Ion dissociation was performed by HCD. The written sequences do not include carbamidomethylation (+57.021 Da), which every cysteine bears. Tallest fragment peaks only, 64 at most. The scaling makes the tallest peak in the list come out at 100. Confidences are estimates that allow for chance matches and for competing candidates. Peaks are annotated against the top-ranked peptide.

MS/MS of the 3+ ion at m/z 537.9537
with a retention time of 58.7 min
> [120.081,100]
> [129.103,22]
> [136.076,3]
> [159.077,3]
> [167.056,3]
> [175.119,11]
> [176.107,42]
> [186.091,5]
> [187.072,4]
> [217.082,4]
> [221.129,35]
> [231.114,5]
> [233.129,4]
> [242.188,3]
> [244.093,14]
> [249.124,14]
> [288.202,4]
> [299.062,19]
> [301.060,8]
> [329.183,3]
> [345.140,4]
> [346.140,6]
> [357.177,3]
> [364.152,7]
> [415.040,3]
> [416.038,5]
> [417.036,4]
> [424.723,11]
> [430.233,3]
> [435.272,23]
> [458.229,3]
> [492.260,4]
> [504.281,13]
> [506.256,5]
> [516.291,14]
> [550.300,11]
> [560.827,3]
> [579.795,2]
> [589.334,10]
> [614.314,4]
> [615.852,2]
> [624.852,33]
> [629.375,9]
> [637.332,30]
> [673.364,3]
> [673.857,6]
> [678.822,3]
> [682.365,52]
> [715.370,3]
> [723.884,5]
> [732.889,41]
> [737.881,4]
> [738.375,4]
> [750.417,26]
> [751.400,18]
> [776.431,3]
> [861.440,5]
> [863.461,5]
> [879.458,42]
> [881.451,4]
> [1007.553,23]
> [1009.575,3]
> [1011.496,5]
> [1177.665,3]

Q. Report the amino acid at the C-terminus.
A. Arginine [R].

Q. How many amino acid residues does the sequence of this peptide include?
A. The peptide is 14 residues long.

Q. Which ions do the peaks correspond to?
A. y1 175.12, y2 288.20, y3 435.27, y4 550.30, y5 637.33, y6 750.42, y7 879.46, y8 1007.55, y8++ 504.28, y9++ 560.83, y10 1177.67, y10++ 589.33, y11++ 624.85, y12++ 682.37, y13++ 732.89, b2 249.12, b3 364.15, y7-H2O 861.44, y11-H2O++ 615.85, y12-H2O++ 673.36, y12-NH3++ 673.86, y13-H2O++ 723.88, b2-H2O 231.11, b3-H2O 346.14, a2 221.13, internal DA-CO 159.08, internal DA 187.07, internal TD 217.08, internal LK 242.19, internal DAG 244.09, internal TDAG 345.14, internal DAGL 357.18, imm. F 120.08

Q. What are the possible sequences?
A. FTDAGLKELSDFLR, probability 99%

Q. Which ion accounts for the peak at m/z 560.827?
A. What appears at m/z 560.827 is y9++, namely the last 9 residues (LKELSDFLR), charge 2+.